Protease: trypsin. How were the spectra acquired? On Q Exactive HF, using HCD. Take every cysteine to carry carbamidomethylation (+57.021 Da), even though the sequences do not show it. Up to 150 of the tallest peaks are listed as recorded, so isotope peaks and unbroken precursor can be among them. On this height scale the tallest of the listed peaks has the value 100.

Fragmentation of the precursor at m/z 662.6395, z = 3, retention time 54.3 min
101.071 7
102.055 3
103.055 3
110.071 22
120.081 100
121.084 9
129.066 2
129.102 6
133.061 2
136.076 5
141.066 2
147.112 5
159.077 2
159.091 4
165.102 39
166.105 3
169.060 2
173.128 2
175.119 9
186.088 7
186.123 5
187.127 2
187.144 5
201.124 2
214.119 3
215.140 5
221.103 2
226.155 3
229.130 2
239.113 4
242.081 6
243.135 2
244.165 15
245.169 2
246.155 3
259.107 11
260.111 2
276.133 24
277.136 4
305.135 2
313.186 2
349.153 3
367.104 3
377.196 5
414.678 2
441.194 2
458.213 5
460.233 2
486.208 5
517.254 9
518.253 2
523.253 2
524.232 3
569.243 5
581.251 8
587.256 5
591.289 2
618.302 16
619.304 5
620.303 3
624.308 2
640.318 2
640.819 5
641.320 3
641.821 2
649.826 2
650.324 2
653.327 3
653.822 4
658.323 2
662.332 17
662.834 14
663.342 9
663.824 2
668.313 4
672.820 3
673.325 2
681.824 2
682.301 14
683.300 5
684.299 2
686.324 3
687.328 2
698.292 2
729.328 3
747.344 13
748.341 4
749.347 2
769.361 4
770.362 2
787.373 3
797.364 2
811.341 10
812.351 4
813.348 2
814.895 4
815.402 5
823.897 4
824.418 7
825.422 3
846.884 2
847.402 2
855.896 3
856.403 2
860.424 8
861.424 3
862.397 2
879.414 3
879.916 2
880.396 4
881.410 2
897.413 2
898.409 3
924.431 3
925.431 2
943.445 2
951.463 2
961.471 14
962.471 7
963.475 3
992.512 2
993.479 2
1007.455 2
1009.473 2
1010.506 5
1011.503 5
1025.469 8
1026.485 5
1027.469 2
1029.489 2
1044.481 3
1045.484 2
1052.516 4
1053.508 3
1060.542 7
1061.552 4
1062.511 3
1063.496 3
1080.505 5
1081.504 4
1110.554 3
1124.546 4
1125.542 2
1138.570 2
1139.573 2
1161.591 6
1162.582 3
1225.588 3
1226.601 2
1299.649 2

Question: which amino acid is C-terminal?
R (arginine).

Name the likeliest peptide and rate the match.
FQYGQHTVTLETGM[+15.9949]MAR
Confidence: high, 85%
Other contenders: FQYGQHTVTLETGMM[+15.9949]AR, very low, 5%
The doubt is over which residue is modified.

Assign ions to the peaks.
175.119 = y_1, 246.155 = y_2, 377.196 = y_3, 524.232 = y_4, 581.251 = y_5, 682.301 = y_6, 811.341 = y_7, 924.431 = y_8, 1025.469 = y_9, 1124.546 = y_10, 1225.588 = y_11, 681.824 = y_12++, 855.896 = y_15++, 276.133 = b_2, 862.397 = b_7, 1062.511 = b_9, 229.130 = y_2-NH3, 460.233 = y_4-CH4SO, 517.254 = y_5-CH4SO, 618.302 = y_6-CH4SO, 747.344 = y_7-CH4SO, 860.424 = y_8-CH4SO, 961.471 = y_9-CH4SO, 1007.455 = y_9-H2O, 1060.542 = y_10-CH4SO, 1161.591 = y_11-CH4SO, 649.826 = y_12-CH4SO++, 672.820 = y_12-H2O++, 823.897 = y_15-CH4SO++, 846.884 = y_15-H2O++, 259.107 = b_2-NH3, 943.445 = b_8-H2O, 1044.481 = b_9-H2O, 897.413 = b_16-H2O++, 141.066 = int. TG-H2O, 159.077 = int. TG, 173.128 = int. TV-CO, 186.088 = int. GQ, 187.144 = int. TL-CO, 201.124 = int. TV, 215.140 = int. TL, 221.103 = int. HT-H2O, 239.113 = int. HT, 243.135 = int. LE, 486.208 = int. YGQH, 101.071 = imm. Q, 102.055 = imm. E, 110.071 = imm. H, 120.081 = imm. F, 136.076 = imm. Y, 121.084 = imm. F M+1, 260.111 = b_2-NH3 M+1, 277.136 = b_2 M+1, 518.253 = y_5-CH4SO M+1, 619.304 = y_6-CH4SO M+1, 620.303 = y_6-CH4SO M+2, 650.324 = y_12-CH4SO++ M+1, 673.325 = y_12-H2O++ M+1, 683.300 = y_6 M+1, 684.299 = y_6 M+2, 748.341 = y_7-CH4SO M+1, 749.347 = y_7-CH4SO M+2, 812.351 = y_7 M+1, 813.348 = y_7 M+2, 856.403 = y_15++ M+1, 861.424 = y_8-CH4SO M+1, 925.431 = y_8 M+1, 962.471 = y_9-CH4SO M+1, 963.475 = y_9-CH4SO M+2, 1045.484 = b_9-H2O M+1, 1061.552 = y_10-CH4SO M+1, 1125.542 = y_10 M+1, 1226.601 = y_11 M+1

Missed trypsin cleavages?
Zero missed sites.